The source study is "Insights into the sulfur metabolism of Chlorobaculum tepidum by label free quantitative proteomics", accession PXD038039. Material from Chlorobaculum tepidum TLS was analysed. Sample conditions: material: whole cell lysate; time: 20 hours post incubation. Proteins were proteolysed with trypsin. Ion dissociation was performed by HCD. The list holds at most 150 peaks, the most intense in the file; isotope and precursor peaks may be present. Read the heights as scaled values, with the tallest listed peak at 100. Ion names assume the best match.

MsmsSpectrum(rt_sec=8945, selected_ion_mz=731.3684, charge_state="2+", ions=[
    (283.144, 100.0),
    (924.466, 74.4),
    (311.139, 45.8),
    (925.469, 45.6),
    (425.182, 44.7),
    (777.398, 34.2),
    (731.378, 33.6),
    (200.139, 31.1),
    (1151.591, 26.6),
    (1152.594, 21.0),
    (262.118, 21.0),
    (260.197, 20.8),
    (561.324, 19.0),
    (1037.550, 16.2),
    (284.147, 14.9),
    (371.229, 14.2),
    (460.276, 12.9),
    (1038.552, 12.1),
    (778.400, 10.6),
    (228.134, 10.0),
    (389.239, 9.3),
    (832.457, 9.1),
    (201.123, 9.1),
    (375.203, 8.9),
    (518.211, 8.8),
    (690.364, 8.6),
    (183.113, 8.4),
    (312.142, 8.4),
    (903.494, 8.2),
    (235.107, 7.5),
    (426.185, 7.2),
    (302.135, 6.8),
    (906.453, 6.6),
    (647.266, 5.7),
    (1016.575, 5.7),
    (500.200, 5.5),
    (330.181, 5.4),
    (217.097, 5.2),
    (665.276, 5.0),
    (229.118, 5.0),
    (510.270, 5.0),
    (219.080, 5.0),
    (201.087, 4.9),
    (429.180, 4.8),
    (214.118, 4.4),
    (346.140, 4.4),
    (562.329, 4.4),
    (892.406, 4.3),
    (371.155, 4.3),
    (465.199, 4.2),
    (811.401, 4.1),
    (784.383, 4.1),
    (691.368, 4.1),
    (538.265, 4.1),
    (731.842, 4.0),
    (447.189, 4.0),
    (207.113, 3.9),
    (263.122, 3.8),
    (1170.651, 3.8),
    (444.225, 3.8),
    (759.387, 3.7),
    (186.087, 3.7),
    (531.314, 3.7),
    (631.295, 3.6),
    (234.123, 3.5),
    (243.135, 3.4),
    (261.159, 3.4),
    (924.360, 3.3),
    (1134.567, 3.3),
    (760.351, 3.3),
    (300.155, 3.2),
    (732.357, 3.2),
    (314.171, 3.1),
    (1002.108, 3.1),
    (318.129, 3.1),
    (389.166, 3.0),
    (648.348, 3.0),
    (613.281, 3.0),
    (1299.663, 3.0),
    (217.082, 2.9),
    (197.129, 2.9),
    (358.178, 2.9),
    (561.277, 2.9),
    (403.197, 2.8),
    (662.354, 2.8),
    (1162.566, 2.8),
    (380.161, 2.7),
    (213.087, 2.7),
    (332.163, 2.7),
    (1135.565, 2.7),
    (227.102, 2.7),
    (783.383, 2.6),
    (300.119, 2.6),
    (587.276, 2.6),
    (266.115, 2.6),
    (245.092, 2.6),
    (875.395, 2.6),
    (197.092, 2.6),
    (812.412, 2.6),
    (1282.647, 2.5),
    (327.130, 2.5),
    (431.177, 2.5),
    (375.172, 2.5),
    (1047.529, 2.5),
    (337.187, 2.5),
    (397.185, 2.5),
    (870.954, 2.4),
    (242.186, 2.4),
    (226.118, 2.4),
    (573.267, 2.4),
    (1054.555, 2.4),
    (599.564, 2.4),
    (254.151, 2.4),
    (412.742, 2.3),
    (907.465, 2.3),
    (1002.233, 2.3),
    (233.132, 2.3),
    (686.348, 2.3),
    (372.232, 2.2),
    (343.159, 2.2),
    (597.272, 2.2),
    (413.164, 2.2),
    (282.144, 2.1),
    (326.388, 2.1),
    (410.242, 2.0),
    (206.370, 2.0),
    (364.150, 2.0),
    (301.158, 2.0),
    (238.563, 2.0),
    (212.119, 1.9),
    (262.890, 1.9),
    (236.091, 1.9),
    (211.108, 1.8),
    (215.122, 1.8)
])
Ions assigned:
ion	m/z
int. NI-CO	200.139
int. AE	201.087
int. FS-CO	207.113
int. SE	217.082
int. FS-H2O	217.097
int. NI	228.134
int. FN-CO	234.123
int. FS	235.107
y2-H2O	242.186
int. EL	243.135
y2	260.197
int. IF	261.159
int. FN	262.118
int. FN 13C	263.122
a2	283.144
a2 13C	284.147
int. SET-H2O	300.119
int. ETA	302.135
b2	311.139
b2 13C	312.142
int. AEL	314.171
int. SET	318.129
int. FSE-H2O	346.140
int. FSE	364.150
y3-H2O	371.229
y3-H2O 13C	372.232
int. FNI	375.203
int. SETA	389.166
y3	389.239
a3	397.185
b3	425.182
b3 13C	426.185
int. ETAE	431.177
y4	460.276
int. FSET	465.199
y9-H2O++	510.270
b4	538.265
y5	561.324
y5 13C	562.329
y6	690.364
y6 13C	691.368
y7-H2O	759.387
y7	777.398
y7 13C	778.400
y8-H2O	906.453
y8	924.466
y8 13C	925.469
y9	1037.550
y9 13C	1038.552
y10-NH3	1134.567
y10-NH3 13C	1135.565
y10	1151.591
y10 13C	1152.594
Suggested sequence: YFNIFSETAELK, probability 99%
Modifications: none
Formula: C69H100N14O21
Monoisotopic mass: 1460.7187 Da
Precursor mass error: +2.4 ppm
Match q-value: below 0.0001
Protein: A-factor biosynthesis hotdog domain-containing protein (CT1356, Q8KCQ7)